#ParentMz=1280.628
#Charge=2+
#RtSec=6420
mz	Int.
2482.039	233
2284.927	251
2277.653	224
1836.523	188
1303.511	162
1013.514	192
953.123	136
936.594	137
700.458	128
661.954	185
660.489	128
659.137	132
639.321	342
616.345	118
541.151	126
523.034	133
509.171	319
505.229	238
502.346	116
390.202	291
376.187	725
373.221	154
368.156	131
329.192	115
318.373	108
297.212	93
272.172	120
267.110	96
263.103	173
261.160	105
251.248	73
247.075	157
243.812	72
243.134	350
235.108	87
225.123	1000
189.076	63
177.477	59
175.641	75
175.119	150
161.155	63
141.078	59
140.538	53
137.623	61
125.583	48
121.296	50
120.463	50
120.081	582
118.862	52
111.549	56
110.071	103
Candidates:
* [Acetyl]-SLFDMDLSGVVNNLFNLHETPR (confidence 90%)
Chemical formula: C113H174N30O36S | Theoretical neutral mass: 2559.2428 Da | Bond coverage: 8 of 21 | Source protein: SHSP domain-containing protein (KIW84_045663, A0A9D4XL88) | Protein positions: 2-23 | Residues the ladder does not order: S1-L2, M5-L14, F15-L17, H18-E19
Marked peaks: 225.123 = b2-H2O, 376.187 = internal LFD, 120.081 = immonium F, 243.134 = b2, 639.321 = y5, 509.171 = internal FDMD, 390.202 = b3, 505.229 = b4, 1013.514 = y8, 373.221 = y3, 175.119 = y1, 368.156 = internal HET, 272.172 = y2, 110.071 = immonium H

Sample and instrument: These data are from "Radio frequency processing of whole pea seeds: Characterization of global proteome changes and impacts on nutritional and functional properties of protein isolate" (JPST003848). Species sampled: Lathyrus oleraceus subsp. oleraceus. Sample details: material: seed protein isolate. The digestion used trypsin. The instrument in this experiment was Q Exactive.